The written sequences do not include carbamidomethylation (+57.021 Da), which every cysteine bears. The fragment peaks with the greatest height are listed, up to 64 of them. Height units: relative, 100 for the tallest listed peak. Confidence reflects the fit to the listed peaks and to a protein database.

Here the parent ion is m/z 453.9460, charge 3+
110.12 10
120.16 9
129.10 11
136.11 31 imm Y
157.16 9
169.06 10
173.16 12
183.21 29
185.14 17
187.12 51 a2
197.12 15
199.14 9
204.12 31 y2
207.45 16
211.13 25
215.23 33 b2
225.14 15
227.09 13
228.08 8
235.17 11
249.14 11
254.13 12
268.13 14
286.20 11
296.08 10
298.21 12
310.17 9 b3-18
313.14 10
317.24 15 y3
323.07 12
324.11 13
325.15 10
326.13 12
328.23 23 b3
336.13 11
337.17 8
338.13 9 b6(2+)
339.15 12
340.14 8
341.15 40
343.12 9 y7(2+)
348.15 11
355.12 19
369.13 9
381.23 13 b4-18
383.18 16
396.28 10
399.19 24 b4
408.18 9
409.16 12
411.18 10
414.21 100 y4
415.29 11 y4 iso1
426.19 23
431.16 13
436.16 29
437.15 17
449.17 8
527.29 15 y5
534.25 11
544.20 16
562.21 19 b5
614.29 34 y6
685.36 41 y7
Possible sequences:
* TLLAYIASLPLGK (0.99)
Molecular formula: C65H110N14O17
Calculated monoisotopic mass: 1358.8173 Da
Bonds covered: 10 of 12
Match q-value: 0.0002
From protein: Uncharacterized protein (SPN3US_0262, G5DF05)
Residues: 354-366
Species: Salmonella phage
Observed mass: 1358.816 Da
Residues whose order the peaks leave open: T1-L2, G12-K13

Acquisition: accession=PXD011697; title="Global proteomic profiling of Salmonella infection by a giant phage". The sample comes from Salmonella phage SPN3US. Conditions of this sample: material: cells; medium: M9CA medium with glucose. The digesting enzyme was trypsin. The spectra were recorded on Orbitrap Fusion Lumos. Fragments were measured at unit resolution, so match them within 0.5 m/z.